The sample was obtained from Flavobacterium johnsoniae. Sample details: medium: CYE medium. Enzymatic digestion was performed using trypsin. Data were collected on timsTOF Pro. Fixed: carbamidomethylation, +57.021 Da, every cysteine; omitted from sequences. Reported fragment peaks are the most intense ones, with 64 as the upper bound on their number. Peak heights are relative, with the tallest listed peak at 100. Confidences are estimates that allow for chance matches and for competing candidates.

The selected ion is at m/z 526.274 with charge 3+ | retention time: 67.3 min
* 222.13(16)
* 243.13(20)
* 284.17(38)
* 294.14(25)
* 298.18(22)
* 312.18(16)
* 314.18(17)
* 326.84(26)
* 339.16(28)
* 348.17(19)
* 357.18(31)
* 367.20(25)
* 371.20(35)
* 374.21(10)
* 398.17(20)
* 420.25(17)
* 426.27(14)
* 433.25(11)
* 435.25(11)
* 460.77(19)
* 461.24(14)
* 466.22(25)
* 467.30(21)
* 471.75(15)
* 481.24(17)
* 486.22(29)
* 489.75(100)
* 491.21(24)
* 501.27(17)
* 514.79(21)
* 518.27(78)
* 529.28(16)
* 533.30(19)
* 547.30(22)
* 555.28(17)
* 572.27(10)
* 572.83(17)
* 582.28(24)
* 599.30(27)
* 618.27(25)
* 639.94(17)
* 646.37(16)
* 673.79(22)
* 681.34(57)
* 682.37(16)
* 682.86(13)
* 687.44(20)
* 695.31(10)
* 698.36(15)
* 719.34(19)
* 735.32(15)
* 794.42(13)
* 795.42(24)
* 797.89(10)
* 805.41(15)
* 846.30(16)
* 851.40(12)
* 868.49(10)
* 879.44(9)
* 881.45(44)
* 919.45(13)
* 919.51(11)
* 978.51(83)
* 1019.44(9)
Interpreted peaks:
371.20	y3 +SHK
518.27	y4 +F
681.34	y5 +Y
794.42	y6 +I
881.45	y7 +S
978.51	y8 +P
489.75	y8++
357.18	b3 +ENI
486.22	b4 +E
599.30	b5 +I
481.24	y8-NH3++
339.16	b3-H2O
582.28	b5-NH3
879.44	b8-NH3
298.18	IPS internal
398.17	YFS internal
461.24	PSIY internal
Ranked matches:
1. ENIEIPSIYFSHK | 0.99
Modified residues: none
Chemical formula: C73H109N17O22
Monoisotopic mass: 1575.7933 Da
Explained intensity: 44%
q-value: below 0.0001
Protein match: Sulfate adenylyltransferase subunit 2 (Fjoh_1502, A5FJT4)
Neutral mass: 1575.800 Da